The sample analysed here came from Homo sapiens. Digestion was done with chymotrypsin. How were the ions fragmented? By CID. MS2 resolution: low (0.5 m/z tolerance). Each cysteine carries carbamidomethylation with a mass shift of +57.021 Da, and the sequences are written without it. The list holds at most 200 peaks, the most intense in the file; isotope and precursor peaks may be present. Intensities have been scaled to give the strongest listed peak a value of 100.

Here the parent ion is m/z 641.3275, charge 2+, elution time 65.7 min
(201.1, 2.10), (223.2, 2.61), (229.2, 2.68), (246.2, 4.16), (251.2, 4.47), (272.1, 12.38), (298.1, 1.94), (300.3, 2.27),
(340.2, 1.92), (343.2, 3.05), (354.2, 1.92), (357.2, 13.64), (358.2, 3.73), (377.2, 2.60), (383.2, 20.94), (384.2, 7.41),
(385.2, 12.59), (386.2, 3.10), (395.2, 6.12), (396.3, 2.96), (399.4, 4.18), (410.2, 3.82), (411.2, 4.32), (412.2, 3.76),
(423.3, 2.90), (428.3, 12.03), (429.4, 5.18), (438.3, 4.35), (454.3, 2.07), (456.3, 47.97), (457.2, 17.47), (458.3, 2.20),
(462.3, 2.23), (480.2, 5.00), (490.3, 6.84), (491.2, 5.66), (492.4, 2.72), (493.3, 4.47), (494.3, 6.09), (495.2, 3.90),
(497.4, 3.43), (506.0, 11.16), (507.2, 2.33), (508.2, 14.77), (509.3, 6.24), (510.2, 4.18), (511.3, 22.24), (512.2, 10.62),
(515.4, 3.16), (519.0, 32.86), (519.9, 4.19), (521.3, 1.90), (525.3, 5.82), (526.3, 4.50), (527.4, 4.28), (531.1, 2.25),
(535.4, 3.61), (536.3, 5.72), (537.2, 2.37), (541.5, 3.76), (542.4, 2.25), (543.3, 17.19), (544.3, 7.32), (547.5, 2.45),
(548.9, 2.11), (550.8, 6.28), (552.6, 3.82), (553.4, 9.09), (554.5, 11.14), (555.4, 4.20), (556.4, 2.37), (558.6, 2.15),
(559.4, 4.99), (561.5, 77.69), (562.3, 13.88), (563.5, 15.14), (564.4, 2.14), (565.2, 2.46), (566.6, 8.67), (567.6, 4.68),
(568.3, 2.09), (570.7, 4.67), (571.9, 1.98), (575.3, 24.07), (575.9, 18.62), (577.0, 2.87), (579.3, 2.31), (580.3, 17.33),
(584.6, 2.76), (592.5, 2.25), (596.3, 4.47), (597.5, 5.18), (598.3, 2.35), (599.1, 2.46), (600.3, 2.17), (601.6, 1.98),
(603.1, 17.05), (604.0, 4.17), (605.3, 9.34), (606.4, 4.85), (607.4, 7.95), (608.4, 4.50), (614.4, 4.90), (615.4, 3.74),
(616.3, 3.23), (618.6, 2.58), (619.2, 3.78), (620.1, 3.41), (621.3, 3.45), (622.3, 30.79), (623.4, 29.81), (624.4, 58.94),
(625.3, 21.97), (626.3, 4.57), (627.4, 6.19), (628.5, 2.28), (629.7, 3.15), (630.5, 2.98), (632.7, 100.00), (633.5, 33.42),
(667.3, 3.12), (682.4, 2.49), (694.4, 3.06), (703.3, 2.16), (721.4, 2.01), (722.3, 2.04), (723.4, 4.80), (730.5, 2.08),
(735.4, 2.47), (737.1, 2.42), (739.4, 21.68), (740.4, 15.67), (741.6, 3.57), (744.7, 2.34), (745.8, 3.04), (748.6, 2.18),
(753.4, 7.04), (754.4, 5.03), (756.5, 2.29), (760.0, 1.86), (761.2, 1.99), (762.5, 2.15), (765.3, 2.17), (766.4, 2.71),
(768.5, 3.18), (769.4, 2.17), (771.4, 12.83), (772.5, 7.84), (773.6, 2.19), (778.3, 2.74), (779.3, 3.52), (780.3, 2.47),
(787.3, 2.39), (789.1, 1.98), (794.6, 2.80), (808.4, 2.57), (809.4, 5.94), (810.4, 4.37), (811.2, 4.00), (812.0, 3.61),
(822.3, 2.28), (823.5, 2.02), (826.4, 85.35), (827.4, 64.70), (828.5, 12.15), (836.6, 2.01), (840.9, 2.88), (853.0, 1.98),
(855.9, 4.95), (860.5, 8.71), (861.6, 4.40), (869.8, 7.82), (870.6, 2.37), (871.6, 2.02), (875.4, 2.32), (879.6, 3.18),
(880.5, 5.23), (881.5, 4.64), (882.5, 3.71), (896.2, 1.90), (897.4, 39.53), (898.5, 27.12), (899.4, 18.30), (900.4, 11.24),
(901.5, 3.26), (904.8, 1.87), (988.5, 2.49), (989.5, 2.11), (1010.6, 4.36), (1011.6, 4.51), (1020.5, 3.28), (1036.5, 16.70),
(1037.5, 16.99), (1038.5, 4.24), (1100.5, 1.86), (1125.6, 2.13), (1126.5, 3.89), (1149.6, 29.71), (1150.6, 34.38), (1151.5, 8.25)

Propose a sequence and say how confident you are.
GVDLASVEQHIN
Estimated confidence: 0.99

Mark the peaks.
246.2: y2
272.1: b3
357.2: a4
383.2: y3
384.2: y3 isotope
385.2: b4
386.2: b4 isotope
428.3: a5
438.3: b5-H2O
456.3: b5
457.2: b5 isotope
506.0: y9^2+
511.3: y4
519.0: b10^2+
525.3: b6-H2O
543.3: b6
544.3: b6 isotope
563.5: y10^2+
575.3: b11^2+
622.3: y5-H2O
624.4: b7-H2O
625.3: b7-H2O isotope
632.7: p-H2O^2+
721.4: y6-H2O
739.4: y6
753.4: b8-H2O
771.4: b8
772.5: b8 isotope
808.4: y7-H2O
826.4: y7
897.4: y8
898.5: y8 isotope
1010.6: y9
1036.5: b10
1125.6: y10
1149.6: b11